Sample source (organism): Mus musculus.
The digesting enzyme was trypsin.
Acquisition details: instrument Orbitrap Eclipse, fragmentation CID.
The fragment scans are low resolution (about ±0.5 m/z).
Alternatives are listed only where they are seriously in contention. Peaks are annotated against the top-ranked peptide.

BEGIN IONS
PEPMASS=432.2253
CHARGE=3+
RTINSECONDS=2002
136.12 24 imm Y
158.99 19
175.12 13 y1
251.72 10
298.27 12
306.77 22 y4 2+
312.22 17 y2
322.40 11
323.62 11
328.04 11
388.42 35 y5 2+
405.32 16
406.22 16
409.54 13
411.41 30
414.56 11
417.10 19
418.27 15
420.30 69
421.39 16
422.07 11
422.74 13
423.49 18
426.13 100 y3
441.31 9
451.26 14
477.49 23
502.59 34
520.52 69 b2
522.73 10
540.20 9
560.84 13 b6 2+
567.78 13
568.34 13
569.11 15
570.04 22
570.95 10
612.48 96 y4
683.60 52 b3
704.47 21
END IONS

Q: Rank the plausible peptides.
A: (+304.21)-QSYWNHR
Est. probability: 0.99
Other possibilities: none in contention